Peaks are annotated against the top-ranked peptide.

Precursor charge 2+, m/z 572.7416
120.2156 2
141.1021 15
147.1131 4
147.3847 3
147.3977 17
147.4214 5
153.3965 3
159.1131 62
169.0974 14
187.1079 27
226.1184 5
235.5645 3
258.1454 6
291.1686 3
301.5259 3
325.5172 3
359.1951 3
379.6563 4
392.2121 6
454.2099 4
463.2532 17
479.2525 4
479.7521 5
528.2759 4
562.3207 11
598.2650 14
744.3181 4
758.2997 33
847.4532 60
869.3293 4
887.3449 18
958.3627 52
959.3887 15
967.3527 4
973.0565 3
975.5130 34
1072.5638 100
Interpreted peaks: 147.11 y1 +K; 454.21 y3 +C[+57.0215]F; 598.27 y5 +GS; 758.30 y6 +C[+57.0215]; 379.66 y6++; 887.34 y7 +E; 958.36 y8 +A; 187.11 b2 +SV; 258.15 b3 +A; 869.33 y7-H2O; 169.10 b2-H2O; 159.11 a2
First choice: SVAEC[+57.0215]GSC[+57.0215]FK
Chance of being right: 99%
Mods: carbamidomethylation on C5 and carbamidomethylation on C8
Elemental formula: C46H73N13O17S2
Theoretical neutral mass: 1143.4689 Da
Precursor mass error: -0.2 ppm
Explained intensity: 42%
Bonds covered: 6 of 9
From protein: Uncharacterized protein LOC113508294 isoform X1 (LOC113508294, A0A7E5X3N7)
Species: Trichoplusia ni
Order taken from the database: S1-V2, G6-S7, C8-F9

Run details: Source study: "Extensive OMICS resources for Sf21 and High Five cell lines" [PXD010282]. Species listed for the study: Spodoptera frugiperda and Trichoplusia ni. The sample: strain: High Five; material: cells; extract: tryptic peptides, high pH reversed-phase prefractionated; method: MaxQuant Andromeda peak list, HCD FTMS. Digested with trypsin. The software merged each recognised isotope cluster into one peak at charge 1.